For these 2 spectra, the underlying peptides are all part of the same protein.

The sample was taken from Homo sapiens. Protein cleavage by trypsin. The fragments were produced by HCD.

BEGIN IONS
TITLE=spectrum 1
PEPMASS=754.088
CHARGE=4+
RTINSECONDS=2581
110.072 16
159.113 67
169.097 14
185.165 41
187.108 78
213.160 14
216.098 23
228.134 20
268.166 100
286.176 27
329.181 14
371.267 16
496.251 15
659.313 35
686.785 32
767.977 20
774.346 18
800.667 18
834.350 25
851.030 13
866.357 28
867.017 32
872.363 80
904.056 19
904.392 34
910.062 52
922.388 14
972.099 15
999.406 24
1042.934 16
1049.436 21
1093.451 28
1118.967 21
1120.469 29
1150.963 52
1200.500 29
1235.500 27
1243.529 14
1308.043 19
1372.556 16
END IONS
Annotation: y4 at 496.251; y5 +Y at 659.313; y6 +D at 774.346; y8 +QM[+15.9949] at 1049.436; y9 +A at 1120.469; y10 +D at 1235.500; y11 +H at 1372.556; y11++ at 686.785; y14++ +DMI at 866.357; y16++ +HE at 999.406; y17++ +S at 1042.934; y18++ +T at 1093.451; y19++ +D at 1150.963; y20++ +V at 1200.500; y20+++ at 800.667; y21+++ +T at 834.350; y22++ +N at 1308.043; y22+++ at 872.363; y23+++ +I at 910.062; y25+++ +SV at 972.099; b2 +VS at 187.108; b3 +V at 286.176; y19-CH4SO++ at 1118.967; b2-H2O at 169.097; b3-H2O at 268.166; a2 at 159.113; internal VI-CO at 185.165; internal VI at 213.160; internal NT at 216.098; internal IN at 228.134; internal INT at 329.181; H immonium at 110.072
Possible identities: {"VSVINTVDTSHEDMIHDAQM[+15.9949]DYYGTR": "99%"}

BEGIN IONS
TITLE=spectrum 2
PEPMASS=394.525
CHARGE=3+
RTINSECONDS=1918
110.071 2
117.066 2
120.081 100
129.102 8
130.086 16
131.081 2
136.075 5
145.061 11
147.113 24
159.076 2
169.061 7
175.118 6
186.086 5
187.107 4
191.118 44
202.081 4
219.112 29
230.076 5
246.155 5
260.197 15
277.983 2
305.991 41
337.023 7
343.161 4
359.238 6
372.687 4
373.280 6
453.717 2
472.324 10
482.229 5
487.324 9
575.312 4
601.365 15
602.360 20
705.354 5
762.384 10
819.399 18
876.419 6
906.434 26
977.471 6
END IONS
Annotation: y1 +K at 147.113; y2 +I at 260.197; y3 +L at 373.280; y4 +N at 487.324; y5 +D at 602.360; y6 +C[+57.0215] at 762.384; y7 +G at 819.399; y8 +G at 876.419; y9++ +S at 482.229; b2 +FA at 219.112; y1-H2O at 129.102; y1-NH3 at 130.086; y6-H2O++ at 372.687; a2 at 191.118; internal SG-CO at 117.066; internal AS-CO at 131.081; internal SG at 145.061; internal AS at 159.076; internal SGG at 202.081; internal DN at 230.076; internal DNL at 343.161; F immonium at 120.081
Possible identities: {"FASGGC[+57.0215]DNLIK": "99%"}

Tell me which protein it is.
Protein SEC13 homolog (SEC13, P55735).

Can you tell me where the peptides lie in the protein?
VSVINTVDTSHEDMIHDAQMDYYGTR (2-27), FASGGCDNLIK (182-192).

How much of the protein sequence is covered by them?
Sequence coverage: 37/322 residues, 11%.